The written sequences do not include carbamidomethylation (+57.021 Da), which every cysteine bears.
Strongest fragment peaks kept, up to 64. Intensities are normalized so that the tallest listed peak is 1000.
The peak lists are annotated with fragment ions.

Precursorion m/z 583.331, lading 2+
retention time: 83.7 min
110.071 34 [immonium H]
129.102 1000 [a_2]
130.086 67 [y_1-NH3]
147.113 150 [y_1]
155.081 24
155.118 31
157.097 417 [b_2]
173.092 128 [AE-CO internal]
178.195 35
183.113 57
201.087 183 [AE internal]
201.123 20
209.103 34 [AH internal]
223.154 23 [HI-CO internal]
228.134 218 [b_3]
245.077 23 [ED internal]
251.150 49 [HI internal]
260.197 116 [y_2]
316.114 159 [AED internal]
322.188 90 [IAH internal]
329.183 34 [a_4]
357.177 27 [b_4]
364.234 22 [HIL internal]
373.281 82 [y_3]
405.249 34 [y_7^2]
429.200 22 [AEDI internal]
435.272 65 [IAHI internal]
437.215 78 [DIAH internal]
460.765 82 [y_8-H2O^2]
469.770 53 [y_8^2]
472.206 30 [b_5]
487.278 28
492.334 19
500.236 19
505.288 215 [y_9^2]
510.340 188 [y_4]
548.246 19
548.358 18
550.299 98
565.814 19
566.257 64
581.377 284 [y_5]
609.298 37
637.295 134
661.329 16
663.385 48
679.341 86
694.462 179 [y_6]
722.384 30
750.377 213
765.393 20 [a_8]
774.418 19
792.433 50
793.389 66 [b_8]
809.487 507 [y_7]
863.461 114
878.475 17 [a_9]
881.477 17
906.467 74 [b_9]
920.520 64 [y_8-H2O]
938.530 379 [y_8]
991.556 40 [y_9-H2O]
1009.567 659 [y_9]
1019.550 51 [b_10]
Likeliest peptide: GVAEDIAHILK, 99%
Modified residues: none; Monoisotopic mass: 1164.6503 Da; Intensity explained: 83%; Backbone bonds with an ion: 9 of 10; Organism: Homo sapiens

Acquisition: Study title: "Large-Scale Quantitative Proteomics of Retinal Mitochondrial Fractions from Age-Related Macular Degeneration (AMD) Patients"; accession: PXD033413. Organism: Homo sapiens. Sample conditions: material: retinal pigment epithelium, organelle-enriched fraction; clinical group: early AMD (Minnesota Grading System stage 2). Digest: trypsin. Data acquired on Orbitrap Fusion Lumos.